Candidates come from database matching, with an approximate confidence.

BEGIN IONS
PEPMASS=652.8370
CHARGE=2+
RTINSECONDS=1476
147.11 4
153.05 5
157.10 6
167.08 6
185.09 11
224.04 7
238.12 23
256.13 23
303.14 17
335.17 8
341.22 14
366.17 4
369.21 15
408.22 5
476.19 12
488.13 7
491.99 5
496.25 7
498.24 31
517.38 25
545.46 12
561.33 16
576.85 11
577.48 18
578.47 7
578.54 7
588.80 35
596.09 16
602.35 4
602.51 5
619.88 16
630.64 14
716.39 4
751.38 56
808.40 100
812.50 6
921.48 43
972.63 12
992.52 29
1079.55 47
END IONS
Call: GAPSALGPGVYGMK
Estimated confidence: almost certain
Other contenders: none
PTMs: none
Monoisotopic mass: 1303.6595 Da
Share of listed intensity explained: 63%
Backbone bonds with an ion: 9 of 13
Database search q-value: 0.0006
Taxon: Spironucleus salmonicida
Annotated peaks:
y8	808.40
y7	751.38
y11	1079.55
y9	921.48
y12^2	588.80
y4	498.24
y10	992.52
int. APS-18	238.12
int. APS	256.13
int. PSAL	369.21
int. PS	185.09
y3	335.17
int. PS-18	167.08
int. GV	157.10
y1	147.11
b5-18	366.17

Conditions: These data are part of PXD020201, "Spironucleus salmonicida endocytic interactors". The sample under study is from Spironucleus salmonicida. Experimental condition: extract: native anti-HA co-immunoprecipitation eluate. Proteins were digested with trypsin. Spectrometer: Orbitrap Fusion Lumos.